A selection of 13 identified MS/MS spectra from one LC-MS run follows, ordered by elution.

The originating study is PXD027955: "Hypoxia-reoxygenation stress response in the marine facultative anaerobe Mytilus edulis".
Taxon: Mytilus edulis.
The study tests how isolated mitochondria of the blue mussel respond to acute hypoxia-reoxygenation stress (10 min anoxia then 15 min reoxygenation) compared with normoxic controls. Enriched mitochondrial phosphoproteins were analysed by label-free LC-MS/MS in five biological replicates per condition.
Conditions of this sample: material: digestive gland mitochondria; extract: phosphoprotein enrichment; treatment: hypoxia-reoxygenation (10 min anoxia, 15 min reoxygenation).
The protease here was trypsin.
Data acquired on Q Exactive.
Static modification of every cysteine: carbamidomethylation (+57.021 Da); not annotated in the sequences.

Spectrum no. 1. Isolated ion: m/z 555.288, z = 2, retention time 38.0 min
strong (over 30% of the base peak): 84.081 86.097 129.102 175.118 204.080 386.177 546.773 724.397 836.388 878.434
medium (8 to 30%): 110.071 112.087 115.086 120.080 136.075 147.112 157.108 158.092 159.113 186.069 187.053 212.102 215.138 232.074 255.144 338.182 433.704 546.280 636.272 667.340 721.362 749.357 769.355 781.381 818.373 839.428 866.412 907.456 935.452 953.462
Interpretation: RNDYSLSVR
How sure: 0.99
Observed mass: 1108.561 Da
Interpreted peaks:
m/z 175.12: y1
m/z 724.40: y6
m/z 839.43: y7
m/z 953.46: y8
m/z 386.18: b3
m/z 636.27: b5
m/z 749.36: b6
m/z 836.39: b7
m/z 935.45: b8
m/z 157.11: y1-H2O
m/z 158.09: y1-NH3
m/z 818.37: b7-H2O
m/z 721.36: a6
m/z 907.46: a8
m/z 546.28: parent-H2O²⁺
m/z 546.77: parent-NH3²⁺
m/z 86.10: Imm-L/I
m/z 112.09: Imm-R-NH3
m/z 136.08: Imm-Y

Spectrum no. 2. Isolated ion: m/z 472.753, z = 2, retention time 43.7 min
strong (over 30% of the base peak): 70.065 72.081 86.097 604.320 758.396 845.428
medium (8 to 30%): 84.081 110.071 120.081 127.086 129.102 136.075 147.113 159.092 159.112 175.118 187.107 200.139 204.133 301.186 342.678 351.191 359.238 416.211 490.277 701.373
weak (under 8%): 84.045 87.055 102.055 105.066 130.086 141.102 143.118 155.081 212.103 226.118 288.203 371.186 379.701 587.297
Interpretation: VSGPNMALR
How sure: 0.99
Observed mass: 943.491 Da
Interpreted peaks:
m/z 175.12: y1
m/z 288.20: y2
m/z 359.24: y3
m/z 490.28: y4
m/z 604.32: y5
m/z 701.37: y6
m/z 351.19: y6²⁺
m/z 758.40: y7
m/z 379.70: y7²⁺
m/z 845.43: y8
m/z 187.11: b2
m/z 587.30: y5-NH3
m/z 342.68: y6-NH3²⁺
m/z 371.19: y7-NH3²⁺
m/z 226.12: b3-H2O
m/z 159.11: a2
m/z 127.09: int. GP-CO
m/z 155.08: int. GP
m/z 212.10: int. PN
m/z 70.07: Imm-P
m/z 72.08: Imm-V
m/z 86.10: Imm-L/I
m/z 87.06: Imm-N

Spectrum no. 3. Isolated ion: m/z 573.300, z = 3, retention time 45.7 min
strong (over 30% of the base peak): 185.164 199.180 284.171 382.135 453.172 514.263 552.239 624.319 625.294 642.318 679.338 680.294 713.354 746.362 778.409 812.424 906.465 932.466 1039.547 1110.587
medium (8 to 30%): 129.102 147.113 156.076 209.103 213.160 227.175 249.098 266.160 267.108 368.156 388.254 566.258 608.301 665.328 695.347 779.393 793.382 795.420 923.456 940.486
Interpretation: LIDEHAVQVAQTEHK
How sure: 0.99
Observed mass: 1716.878 Da
Interpreted peaks:
m/z 147.11: y1
m/z 284.17: y2
m/z 514.26: y4
m/z 642.32: y5
m/z 713.35: y6
m/z 812.42: y7
m/z 940.49: y8
m/z 1039.55: y9
m/z 1110.59: y10
m/z 746.36: y13²⁺
m/z 227.18: b2
m/z 608.30: b5
m/z 679.34: b6
m/z 778.41: b7
m/z 906.47: b8
m/z 129.10: y1-H2O
m/z 266.16: y2-H2O
m/z 625.29: y5-NH3
m/z 695.35: y6-H2O
m/z 923.46: y8-NH3
m/z 199.18: a2
m/z 209.10: int. HA
m/z 249.10: int. EH-H2O
m/z 267.11: int. EH
m/z 368.16: int. TEH
m/z 382.14: int. DEH
m/z 453.17: int. DEHA

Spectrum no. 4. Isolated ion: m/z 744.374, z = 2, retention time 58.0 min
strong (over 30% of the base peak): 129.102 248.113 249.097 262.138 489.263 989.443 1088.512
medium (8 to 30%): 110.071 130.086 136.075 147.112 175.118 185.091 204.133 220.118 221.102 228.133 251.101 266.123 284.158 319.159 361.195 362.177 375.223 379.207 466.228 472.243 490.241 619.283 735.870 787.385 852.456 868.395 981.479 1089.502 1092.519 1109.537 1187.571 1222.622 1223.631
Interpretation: QHLQESYINLDK
How sure: 0.99
Observed mass: 1486.733 Da
Interpreted peaks:
m/z 147.11: y1
m/z 262.14: y2
m/z 375.22: y3
m/z 489.26: y4
m/z 981.48: y8
m/z 1109.54: y9
m/z 1222.62: y10
m/z 266.12: b2
m/z 379.21: b3
m/z 362.18: b6²⁺
m/z 129.10: y1-H2O
m/z 130.09: y1-NH3
m/z 472.24: y4-NH3
m/z 1092.52: y9-NH3
m/z 248.11: b2-H2O
m/z 249.10: b2-NH3
m/z 361.20: b3-H2O
m/z 490.24: b4-NH3
m/z 619.28: b5-NH3
m/z 868.40: b7-H2O
m/z 735.87: parent-NH3²⁺
m/z 228.13: int. IN
m/z 251.10: int. SY
m/z 110.07: Imm-H
m/z 136.08: Imm-Y
m/z 1223.63: y10+i

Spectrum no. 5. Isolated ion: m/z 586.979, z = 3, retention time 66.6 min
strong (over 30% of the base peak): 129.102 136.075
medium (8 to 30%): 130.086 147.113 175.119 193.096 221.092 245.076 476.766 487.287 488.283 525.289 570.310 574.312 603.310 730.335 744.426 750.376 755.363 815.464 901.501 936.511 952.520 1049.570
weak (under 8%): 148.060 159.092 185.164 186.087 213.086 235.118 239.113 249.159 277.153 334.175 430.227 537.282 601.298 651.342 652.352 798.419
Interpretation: YGYLVNPHAGLSPSGVK
How sure: 0.99
Observed mass: 1757.915 Da
Interpreted peaks:
m/z 147.11: y1
m/z 487.29: y5
m/z 574.31: y6
m/z 744.43: y8
m/z 815.46: y9
m/z 952.52: y10
m/z 476.77: y10²⁺
m/z 1049.57: y11
m/z 525.29: y11²⁺
m/z 798.42: y16²⁺
m/z 221.09: b2
m/z 129.10: y1-H2O
m/z 130.09: y1-NH3
m/z 193.10: a2
m/z 235.12: int. PH
m/z 249.16: int. YL-CO
m/z 277.15: int. YL
m/z 334.18: int. GYL
m/z 136.08: Imm-Y

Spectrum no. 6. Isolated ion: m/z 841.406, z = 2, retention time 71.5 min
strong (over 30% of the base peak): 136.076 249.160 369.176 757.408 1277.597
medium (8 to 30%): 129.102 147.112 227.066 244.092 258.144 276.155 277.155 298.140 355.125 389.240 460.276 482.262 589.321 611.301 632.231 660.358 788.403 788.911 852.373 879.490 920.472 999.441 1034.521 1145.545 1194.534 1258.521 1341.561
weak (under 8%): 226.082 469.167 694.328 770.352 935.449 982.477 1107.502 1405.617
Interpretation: YLQDQNYPAEAIEK
How sure: 0.99
Observed mass: 1680.797 Da
Interpreted peaks:
m/z 147.11: y1
m/z 276.16: y2
m/z 389.24: y3
m/z 460.28: y4
m/z 589.32: y5
m/z 660.36: y6
m/z 757.41: y7
m/z 920.47: y8
m/z 1034.52: y9
m/z 1277.60: y11
m/z 277.16: b2
m/z 129.10: y1-H2O
m/z 258.14: y2-H2O
m/z 1145.55: y10-NH3
m/z 694.33: y12-H2O²⁺
m/z 249.16: a2
m/z 244.09: int. QD
m/z 298.14: int. PAE
m/z 369.18: int. PAEA
m/z 482.26: int. PAEAI
m/z 611.30: int. PAEAIE
m/z 136.08: Imm-Y

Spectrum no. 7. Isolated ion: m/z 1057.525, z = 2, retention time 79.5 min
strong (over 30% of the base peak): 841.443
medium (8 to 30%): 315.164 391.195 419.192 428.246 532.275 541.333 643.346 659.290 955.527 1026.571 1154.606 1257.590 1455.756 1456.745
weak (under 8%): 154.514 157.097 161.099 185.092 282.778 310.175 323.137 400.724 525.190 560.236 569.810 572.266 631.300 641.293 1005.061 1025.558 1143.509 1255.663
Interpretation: SPSSSNVSNTGAAIPTGYLYK
How sure: 0.90
Observed mass: 2113.035 Da
Interpreted peaks:
m/z 310.18: y2
m/z 643.35: y5
m/z 841.44: y7
m/z 1025.56: y9
m/z 1455.76: y14
m/z 185.09: b2
m/z 560.24: b6
m/z 659.29: b7
m/z 641.29: b7-H2O
m/z 1143.51: b13-NH3
m/z 157.10: a2
m/z 631.30: a7
m/z 419.19: int. PTGY
m/z 532.28: int. PTGYL
m/z 572.27: int. PSSSNV

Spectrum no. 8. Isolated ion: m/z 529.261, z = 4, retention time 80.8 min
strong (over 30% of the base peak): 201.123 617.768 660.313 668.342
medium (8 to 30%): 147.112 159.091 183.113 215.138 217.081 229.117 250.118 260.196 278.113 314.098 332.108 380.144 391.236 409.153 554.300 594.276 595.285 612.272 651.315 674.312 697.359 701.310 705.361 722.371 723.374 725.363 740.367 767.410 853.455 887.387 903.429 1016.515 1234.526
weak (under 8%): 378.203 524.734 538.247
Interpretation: DSEYKGPRDEGIVNYMIK
How sure: 0.99
Observed mass: 2113.015 Da
Interpreted peaks:
m/z 147.11: y1
m/z 260.20: y2
m/z 391.24: y3
m/z 554.30: y4
m/z 668.34: y5
m/z 767.41: y6
m/z 332.11: b3
m/z 524.73: b9²⁺
m/z 1234.53: b11
m/z 617.77: b11²⁺
m/z 674.31: b12²⁺
m/z 651.32: y5-NH3
m/z 314.10: b3-H2O
m/z 380.14: int. SEY
m/z 409.15: int. NYM

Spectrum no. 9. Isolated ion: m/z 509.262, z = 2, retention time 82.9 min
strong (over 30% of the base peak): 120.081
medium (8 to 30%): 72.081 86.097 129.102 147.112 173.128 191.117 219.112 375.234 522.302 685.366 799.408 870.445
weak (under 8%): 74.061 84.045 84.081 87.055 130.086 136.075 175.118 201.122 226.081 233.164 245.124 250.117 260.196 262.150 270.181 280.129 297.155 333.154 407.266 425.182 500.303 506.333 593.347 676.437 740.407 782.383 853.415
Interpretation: FANYFLSR
How sure: 0.99
Observed mass: 1016.509 Da
Interpreted peaks:
m/z 175.12: y1
m/z 262.15: y2
m/z 375.23: y3
m/z 522.30: y4
m/z 685.37: y5
m/z 799.41: y6
m/z 870.45: y7
m/z 219.11: b2
m/z 333.15: b3
m/z 245.12: y2-NH3
m/z 782.38: y6-NH3
m/z 853.42: y7-NH3
m/z 191.12: a2
m/z 173.13: int. LS-CO
m/z 201.12: int. LS
m/z 425.18: int. NYF
m/z 86.10: Imm-L/I
m/z 87.06: Imm-N
m/z 120.08: Imm-F
m/z 136.08: Imm-Y

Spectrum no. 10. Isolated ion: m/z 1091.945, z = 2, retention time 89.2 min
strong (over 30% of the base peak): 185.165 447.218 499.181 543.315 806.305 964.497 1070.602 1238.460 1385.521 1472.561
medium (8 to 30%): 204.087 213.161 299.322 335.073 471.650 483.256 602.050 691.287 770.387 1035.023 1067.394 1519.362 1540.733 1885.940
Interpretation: LVYGYDSFGNTCDEDNADK
How sure: 0.90
Observed mass: 2181.875 Da
Interpreted peaks:
m/z 447.22: y4
m/z 691.29: y6
m/z 806.31: y7
m/z 1067.39: y9
m/z 1238.46: y11
m/z 1385.52: y12
m/z 1472.56: y13
m/z 213.16: b2
m/z 185.17: a2
m/z 499.18: int. YGYD

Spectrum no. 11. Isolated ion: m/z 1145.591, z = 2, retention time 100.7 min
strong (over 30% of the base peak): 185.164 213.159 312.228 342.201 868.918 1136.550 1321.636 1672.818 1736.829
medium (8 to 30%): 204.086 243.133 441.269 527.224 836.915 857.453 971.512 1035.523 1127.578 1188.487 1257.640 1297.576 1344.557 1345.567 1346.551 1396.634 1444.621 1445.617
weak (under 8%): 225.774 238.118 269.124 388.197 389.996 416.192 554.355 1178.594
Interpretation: VIVIEPGNFGGATGM(ox)LNEQSLK
How sure: 0.90
Observed mass: 2289.167 Da
Interpreted peaks:
m/z 1035.52: y9
m/z 1136.55: y10
m/z 1321.64: y13
m/z 1736.83: y17
m/z 868.92: y17²⁺
m/z 213.16: b2
m/z 312.23: b3
m/z 554.36: b5
m/z 971.51: y9-CH4SO
m/z 1257.64: y13-CH4SO
m/z 836.92: y17-CH4SO²⁺
m/z 185.16: a2
m/z 243.13: int. IE
m/z 269.12: int. PGN
m/z 342.20: int. VIE
m/z 416.19: int. PGNF

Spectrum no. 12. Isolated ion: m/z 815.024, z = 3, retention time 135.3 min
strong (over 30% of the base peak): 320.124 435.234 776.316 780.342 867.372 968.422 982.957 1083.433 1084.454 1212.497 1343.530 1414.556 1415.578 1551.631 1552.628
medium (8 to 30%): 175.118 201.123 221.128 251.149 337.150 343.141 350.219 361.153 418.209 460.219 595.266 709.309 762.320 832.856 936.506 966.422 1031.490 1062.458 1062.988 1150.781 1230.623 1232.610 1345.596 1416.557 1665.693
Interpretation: DGFCSIVLHAMEDTSANCPYR
How sure: 0.99
Observed mass: 2442.050 Da
Interpreted peaks:
m/z 175.12: y1
m/z 435.23: y3
m/z 595.27: y4
m/z 709.31: y5
m/z 780.34: y6
m/z 867.37: y7
m/z 968.42: y8
m/z 1083.43: y9
m/z 1212.50: y10
m/z 1343.53: y11
m/z 1414.56: y12
m/z 1551.63: y13
m/z 776.32: y13²⁺
m/z 832.86: y14²⁺
m/z 1062.46: y18²⁺
m/z 320.12: b3
m/z 418.21: y3-NH3
m/z 201.12: int. SI
m/z 251.15: int. LH
m/z 343.14: int. CSI-H2O
m/z 350.22: int. VLH
m/z 361.15: int. CSI
m/z 460.22: int. CSIV
m/z 1552.63: y13+i

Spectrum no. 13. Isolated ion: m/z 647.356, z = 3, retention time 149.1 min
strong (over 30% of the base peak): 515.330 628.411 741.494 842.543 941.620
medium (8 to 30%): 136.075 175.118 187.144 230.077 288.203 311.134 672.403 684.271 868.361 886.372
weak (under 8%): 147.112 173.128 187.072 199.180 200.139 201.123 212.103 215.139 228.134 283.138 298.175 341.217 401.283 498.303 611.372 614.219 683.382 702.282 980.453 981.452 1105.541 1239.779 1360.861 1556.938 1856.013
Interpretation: EGAAMGNAPSIVTILNLIR
How sure: 0.90
Observed mass: 1939.046 Da
Interpreted peaks:
m/z 175.12: y1
m/z 288.20: y2
m/z 401.28: y3
m/z 515.33: y4
m/z 628.41: y5
m/z 741.49: y6
m/z 842.54: y7
m/z 941.62: y8
m/z 187.07: b2
m/z 702.28: b8
m/z 886.37: b10
m/z 498.30: y4-NH3
m/z 611.37: y11-NH3²⁺
m/z 311.13: b4-H2O
m/z 614.22: b7-NH3
m/z 684.27: b8-H2O
m/z 868.36: b10-H2O
m/z 981.45: b11-H2O
m/z 173.13: int. SI-CO
m/z 187.14: int. TI-CO
m/z 200.14: int. LN-CO
m/z 201.12: int. SI
m/z 215.14: int. TI
m/z 228.13: int. LN
m/z 283.14: int. NAP
m/z 298.18: int. PSI
m/z 341.22: int. ILN